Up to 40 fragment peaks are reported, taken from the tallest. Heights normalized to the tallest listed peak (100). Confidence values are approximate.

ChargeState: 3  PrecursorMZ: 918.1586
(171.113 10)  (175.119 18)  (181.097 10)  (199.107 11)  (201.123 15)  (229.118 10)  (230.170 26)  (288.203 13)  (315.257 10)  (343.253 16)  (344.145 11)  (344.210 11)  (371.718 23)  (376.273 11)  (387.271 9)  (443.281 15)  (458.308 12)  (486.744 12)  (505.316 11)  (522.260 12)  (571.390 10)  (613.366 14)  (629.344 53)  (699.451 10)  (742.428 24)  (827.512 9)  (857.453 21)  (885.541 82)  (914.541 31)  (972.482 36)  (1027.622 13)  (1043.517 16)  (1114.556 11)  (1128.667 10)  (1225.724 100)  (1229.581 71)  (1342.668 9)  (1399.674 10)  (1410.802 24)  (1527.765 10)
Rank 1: (+229.16)-NVGEIDDAADIGQPTLSQQLAVLR
Match confidence: 99%
Mods: a TMT 6/10/11-plex tag on the N-terminus
Chemical formula: C115[13C]4H199N32[15N]O41
Matched intensity: 76%
Interpreted peaks:
(171.113 10) [int. IG]  (175.119 18) [y1]  (181.097 10) [int. PT-H2O]  (199.107 11) [int. PT]  (201.123 15) [int. LS]  (229.118 10) [int. ID]  (230.170 26) [cleaved tag]  (288.203 13) [y2]  (315.257 10) [?]  (343.253 16) [?]  (344.145 11) [int. IDD]  (344.210 11) [b1]  (371.718 23) [?]  (376.273 11) [?]  (387.271 9) [y3]  (443.281 15) [b2]  (458.308 12) [y4]  (486.744 12) [?]  (505.316 11) [?]  (522.260 12) [?]  (571.390 10) [y5]  (613.366 14) [y11 2+]  (629.344 53) [b4]  (699.451 10) [y6]  (742.428 24) [b5]  (827.512 9) [y7]  (857.453 21) [b6]  (885.541 82) [?]  (914.541 31) [y8]  (972.482 36) [b7]  (1027.622 13) [y9]  (1043.517 16) [b8]  (1114.556 11) [b9]  (1128.667 10) [y10]  (1225.724 100) [y11]  (1229.581 71) [b10]  (1342.668 9) [b11]  (1399.674 10) [?]  (1410.802 24) [y13]  (1527.765 10) [?]

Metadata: Species sampled: Qipengyuania flava. The study asks how the cold-seep bacterium Erythrobacter flavus 21-3, which lacks the Sox complex, oxidises thiosulfate and makes zero-valent sulfur. TMT proteomics compared cells grown in 2216E medium with or without 40 mM thiosulfate, harvested at 18 h and 36 h, in three biological replicates. Candidate genes were then tested with knockout mutants. The sample: strain: 21-3; genome: CP032228; material: cells; genotype: wild type; medium: 2216E marine broth in artificial seawater. Digestion was done with trypsin. The measurements used Q Exactive Plus as the mass spectrometer and HCD for fragmentation.